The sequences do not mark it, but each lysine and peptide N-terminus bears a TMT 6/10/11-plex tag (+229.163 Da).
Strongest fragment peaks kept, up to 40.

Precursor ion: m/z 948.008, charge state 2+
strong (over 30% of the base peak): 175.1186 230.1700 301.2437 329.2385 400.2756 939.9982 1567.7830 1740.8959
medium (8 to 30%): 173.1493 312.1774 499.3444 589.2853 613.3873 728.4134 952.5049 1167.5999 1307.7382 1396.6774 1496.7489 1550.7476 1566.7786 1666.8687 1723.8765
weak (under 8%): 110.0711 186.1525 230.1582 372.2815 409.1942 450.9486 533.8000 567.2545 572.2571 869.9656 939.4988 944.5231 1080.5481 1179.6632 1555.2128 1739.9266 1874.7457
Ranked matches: {"VAVNDAH(ox)LLQYNHR": "leaning, 75%", "another sequence or form": "doubtful, 25%"}
Precursor neutral mass: 1894.001 Da
Matched peaks:
110.0711	imm H
175.1186	y1
230.1700	whole tag
301.2437	a1
312.1774	y2
329.2385	b1
372.2815	a2
400.2756	b2
409.1942	y3-NH3
499.3444	b3
572.2571	y4-NH3
589.2853	y4
613.3873	b4
728.4134	b5
939.4988	p-NH3^2
952.5049	b7
1167.5999	y9
1396.6774	y11
1566.7786	y13

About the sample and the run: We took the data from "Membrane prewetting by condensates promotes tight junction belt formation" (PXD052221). In terms of species, the sample is from Canis lupus familiaris. Conditions of this sample: strain: MDCK-II. The sample was digested using trypsin. For these measurements the instrument was Orbitrap Fusion Lumos.